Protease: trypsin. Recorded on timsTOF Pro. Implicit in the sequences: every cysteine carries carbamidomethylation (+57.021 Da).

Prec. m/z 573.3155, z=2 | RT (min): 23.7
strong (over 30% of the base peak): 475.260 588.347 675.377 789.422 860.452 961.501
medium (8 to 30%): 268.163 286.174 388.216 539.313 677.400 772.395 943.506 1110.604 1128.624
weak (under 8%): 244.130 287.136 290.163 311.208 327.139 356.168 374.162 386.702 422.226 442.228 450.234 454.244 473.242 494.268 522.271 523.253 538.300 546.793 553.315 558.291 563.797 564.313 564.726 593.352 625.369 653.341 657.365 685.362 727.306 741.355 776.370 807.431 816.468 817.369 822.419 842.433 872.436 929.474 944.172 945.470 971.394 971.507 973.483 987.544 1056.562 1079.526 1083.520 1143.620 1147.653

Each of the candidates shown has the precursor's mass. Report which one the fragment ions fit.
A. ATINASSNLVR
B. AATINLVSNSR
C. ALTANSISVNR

Pick C, ALTANSISVNR. Matched b and y ions stand at 7 for A, 4 for B and 9 for C.

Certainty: near certain
Labelled peaks: y4 475.260, y5 588.347, y6 675.377, y7 789.422, y8 860.452, y9 961.501, b3 286.174, b6 558.291, b10 971.507, y6-18 657.365, y7-17 772.395, y7-17^2 386.702, y8-18 842.433, y8-17^2 422.226, y9-18 943.506, y10-18 1056.562, b3-18 268.163, parent-18^2 564.313, int TAN 287.136, int TANS 374.162